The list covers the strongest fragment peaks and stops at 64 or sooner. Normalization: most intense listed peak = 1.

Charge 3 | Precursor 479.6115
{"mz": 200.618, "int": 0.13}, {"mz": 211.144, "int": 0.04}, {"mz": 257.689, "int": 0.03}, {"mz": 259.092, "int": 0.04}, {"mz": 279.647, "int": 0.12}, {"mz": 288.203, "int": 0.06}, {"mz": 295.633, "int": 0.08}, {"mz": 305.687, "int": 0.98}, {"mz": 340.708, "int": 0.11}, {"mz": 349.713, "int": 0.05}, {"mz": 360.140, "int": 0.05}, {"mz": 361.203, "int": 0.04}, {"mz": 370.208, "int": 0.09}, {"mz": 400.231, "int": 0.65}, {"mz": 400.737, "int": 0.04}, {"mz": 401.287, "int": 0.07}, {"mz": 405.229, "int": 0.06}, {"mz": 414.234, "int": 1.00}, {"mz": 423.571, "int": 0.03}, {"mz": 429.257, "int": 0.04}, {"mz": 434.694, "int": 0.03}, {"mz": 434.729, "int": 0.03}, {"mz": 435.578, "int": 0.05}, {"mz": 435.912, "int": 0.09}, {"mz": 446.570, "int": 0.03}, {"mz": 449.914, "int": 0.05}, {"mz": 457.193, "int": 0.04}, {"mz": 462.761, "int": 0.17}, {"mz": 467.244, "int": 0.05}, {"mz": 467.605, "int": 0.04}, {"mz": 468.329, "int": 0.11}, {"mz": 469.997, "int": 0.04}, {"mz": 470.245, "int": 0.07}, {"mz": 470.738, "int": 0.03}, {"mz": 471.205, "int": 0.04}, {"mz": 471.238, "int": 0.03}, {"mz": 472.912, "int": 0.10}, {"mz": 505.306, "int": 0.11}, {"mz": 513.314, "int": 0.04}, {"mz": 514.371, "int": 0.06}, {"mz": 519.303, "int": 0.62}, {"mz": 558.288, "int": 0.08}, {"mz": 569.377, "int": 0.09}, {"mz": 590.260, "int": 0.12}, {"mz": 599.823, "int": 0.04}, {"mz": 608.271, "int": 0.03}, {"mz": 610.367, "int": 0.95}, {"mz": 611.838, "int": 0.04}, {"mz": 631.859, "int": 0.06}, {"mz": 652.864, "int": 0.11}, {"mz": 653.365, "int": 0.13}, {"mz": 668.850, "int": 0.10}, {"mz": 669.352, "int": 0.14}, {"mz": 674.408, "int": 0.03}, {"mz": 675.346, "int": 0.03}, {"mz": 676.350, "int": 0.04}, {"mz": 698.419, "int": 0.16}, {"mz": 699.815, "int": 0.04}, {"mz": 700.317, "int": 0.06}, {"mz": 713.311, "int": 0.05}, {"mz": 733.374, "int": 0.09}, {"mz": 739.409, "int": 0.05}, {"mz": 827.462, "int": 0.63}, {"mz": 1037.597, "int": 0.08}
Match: RLVVTEEPIPQR (almost certain, 99%)
Mods: none
Molecular formula: C63H109N19O19
Monoisotopic mass: 1435.8147 Da
Precursor error: -1.4 ppm
Matched intensity: 72%
Backbone bonds with an ion: 7 of 11
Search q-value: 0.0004
Source protein: Proliferation marker protein Ki-67 (Mki67, E9PVX6)
Protein positions: 2563-2574
Organism: Mus musculus
Stretches of unproven order: R1-V4, P10-Q11
Peak assignments: 414.234 b7++, 305.687 y5++, 610.367 y5, 400.231 y3, 827.462 b7, 519.303 b9++, 462.761 b8++, 698.419 b6, 200.618 y3++, 340.708 b6-H2O++, 468.329 b4, 370.208 y6++, 569.377 b5, 1037.597 b9, 405.229 b7-H2O++, 631.859 b11++, 739.409 y6, 360.140 internal TEE, 349.713 b6++, 211.144 internal PI, 259.092 internal EE, 513.314 y4, 457.193 internal TEEP, 361.203 y6-H2O++, 434.729 y7++

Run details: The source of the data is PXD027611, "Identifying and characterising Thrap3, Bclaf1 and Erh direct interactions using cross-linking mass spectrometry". Derived from Mus musculus. Recorded for this sample: strain: mouse embryonic stem cells; material: nuclear extract; treatment: DSSO cross-linking; extract: anti-ARID1A immunoprecipitation, high-pH reversed-phase fractionated. Cleaved with trypsin. These are CID spectra acquired on Orbitrap Fusion Lumos.